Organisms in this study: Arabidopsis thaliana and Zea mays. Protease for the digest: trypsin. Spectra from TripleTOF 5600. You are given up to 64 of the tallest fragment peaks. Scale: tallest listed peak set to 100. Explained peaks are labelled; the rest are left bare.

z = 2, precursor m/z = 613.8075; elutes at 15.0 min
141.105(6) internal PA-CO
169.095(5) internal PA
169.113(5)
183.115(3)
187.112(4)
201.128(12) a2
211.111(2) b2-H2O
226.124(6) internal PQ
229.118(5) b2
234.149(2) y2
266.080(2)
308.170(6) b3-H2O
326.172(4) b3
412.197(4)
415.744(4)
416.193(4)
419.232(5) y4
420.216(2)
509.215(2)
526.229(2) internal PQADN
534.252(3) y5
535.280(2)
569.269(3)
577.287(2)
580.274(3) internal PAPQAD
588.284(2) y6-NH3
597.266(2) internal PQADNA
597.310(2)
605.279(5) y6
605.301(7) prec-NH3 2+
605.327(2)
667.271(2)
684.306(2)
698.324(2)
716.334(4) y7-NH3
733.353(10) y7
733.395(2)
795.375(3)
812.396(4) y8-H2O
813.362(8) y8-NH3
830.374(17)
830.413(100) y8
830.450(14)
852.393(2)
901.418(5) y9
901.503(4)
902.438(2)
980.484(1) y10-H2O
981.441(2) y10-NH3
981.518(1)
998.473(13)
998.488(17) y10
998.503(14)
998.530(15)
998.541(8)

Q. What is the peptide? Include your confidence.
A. EVPAPQADNASK
Posterior probability: 0.99

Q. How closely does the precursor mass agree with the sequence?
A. The calculated m/z equals 613.8042; accordingly, the error equals +5.3 ppm.

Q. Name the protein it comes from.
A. Proton pump-interactor BIP103 (Zm00014a_018729, A0A3L6FY47, Zea mays), residues 485 to 496 (shared; other genes: 2).

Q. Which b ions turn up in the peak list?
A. b2 and b3.